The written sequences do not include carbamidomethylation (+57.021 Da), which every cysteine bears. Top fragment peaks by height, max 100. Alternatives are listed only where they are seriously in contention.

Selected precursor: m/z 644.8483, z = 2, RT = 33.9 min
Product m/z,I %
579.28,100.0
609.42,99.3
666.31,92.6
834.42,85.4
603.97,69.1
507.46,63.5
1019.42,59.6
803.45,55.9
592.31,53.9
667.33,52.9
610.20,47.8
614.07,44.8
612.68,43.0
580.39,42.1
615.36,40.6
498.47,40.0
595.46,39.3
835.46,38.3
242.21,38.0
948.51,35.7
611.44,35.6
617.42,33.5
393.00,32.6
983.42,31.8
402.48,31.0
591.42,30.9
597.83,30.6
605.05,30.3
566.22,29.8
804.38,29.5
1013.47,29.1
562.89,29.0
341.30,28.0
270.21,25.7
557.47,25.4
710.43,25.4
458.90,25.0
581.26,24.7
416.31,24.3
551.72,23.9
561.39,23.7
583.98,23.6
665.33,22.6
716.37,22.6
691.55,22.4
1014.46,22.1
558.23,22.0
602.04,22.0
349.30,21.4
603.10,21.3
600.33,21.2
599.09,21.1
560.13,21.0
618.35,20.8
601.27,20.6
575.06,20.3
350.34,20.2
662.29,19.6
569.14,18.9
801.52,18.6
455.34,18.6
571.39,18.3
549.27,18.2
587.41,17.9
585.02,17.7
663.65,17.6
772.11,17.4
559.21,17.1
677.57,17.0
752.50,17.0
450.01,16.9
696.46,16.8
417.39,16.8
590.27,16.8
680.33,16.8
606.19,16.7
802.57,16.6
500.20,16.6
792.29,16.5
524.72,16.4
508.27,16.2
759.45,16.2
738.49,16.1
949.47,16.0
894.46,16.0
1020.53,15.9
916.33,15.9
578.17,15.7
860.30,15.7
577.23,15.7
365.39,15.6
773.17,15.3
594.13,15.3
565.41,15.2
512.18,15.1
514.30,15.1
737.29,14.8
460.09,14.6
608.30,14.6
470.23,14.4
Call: SSTPLHSPSPIR(+10.01) (firm, 99%)
Modifications: a heavy SILAC label on R12; Formula: C49[13C]6H91N13[15N]4O18; Share of listed intensity explained: 21%; Cleavages seen: 6 of 11; Protein match: BAG family molecular chaperone regulator 3 (BAG3, O95817); Position in protein: 283-294; Taxon: Homo sapiens; Order not shown by the fragments: S1-T3, P8-S9, P10-R12
What each peak is: 579.28 y5+, 666.31 y6+, 803.45 y7+, 402.48 y7++, 916.33 y8+, 458.90 y8++, 1013.47 y9+, 507.46 y9++, 710.43 b7+, 894.46 b9+, 580.39 y5+ iso1, 667.33 y6+ iso1, 804.38 y7+ iso1, 1014.46 y9+ iso1

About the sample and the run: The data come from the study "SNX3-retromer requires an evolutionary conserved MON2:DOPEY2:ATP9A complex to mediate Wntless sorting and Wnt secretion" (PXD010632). Source organism: Homo sapiens. Recorded for this sample: strain: RPE-1; material: cell lysate; extract: GFP nanotrap immunoprecipitation; silac channels: GFP (light), GFP-SNX3 (medium), GFP-SNX12 (heavy). The proteins underwent trypsin digestion. Fragment spectra were generated by CID and measured on LTQ Orbitrap Velos. Expect fragment mass errors of up to 0.5 m/z.